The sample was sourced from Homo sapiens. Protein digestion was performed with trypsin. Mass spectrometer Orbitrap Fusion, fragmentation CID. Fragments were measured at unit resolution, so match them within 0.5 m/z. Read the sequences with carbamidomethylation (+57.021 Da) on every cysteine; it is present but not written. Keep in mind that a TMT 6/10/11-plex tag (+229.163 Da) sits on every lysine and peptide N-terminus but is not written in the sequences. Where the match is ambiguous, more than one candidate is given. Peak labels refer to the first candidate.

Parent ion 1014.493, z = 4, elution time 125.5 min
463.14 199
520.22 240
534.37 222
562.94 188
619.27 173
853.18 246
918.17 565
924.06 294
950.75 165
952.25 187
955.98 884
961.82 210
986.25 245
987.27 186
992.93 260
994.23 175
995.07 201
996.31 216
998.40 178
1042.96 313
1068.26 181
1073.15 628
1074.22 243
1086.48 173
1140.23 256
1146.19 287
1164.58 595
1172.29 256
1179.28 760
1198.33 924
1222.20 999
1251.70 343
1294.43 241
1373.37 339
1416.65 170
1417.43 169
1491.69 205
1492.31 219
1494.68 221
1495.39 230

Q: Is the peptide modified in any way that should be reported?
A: Yes, modified as follows: oxidation on M31.

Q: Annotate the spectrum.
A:
- y3 +CQR, 463.14
- y4 +G, 520.22
- y5 +V, 619.27
- y7 +SM[+15.9949], 853.18
- y9 +GY, 1073.15
- y10 +V, 1172.29
- y25++, 1373.37
- y26++ +S, 1416.65
- y28++ +GV, 1494.68
- b8++, 534.37
- b9++ +G, 562.94
- b17++, 950.75
- b20++ +ALS, 1086.48
- b21++ +R, 1164.58
- b22++ +D, 1222.20
- b25+++ +PET, 924.06
- b26+++ +L, 961.82
- b27++ +V, 1491.69
- b27+++, 995.07
- b29+++ +GY, 1068.26
- b31+++ +SM[+15.9949], 1146.19
- b32+++ +V, 1179.28
- b33+++ +G, 1198.33
- b34+++ +C, 1251.70
- b35+++ +Q, 1294.43
- y8-H2O, 998.40
- b18++ or y17++, 986.25
- b19++ or y18++, 1042.96
- y9 iso1, 1074.22

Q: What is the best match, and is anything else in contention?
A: GTHTGVWVGVSGSETSEALSRDPETLVGYSM[+15.9949]VGCQR
Chance of being right: 99%

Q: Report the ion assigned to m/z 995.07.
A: You are looking at b27+++ at m/z 995.07, which corresponds to the first 27 residues (GTHTGVWVGVSGSETSEALSRDPETLV), charge 3+.

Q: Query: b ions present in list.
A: b8, b9, b17, b20, b21, b22, b25, b26, b27, b29, b31, b32, b33, b34 and b35.

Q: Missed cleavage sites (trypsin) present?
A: 1: after R21.

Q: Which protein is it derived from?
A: Fatty acid synthase (FASN, P49327), residues 102 to 137.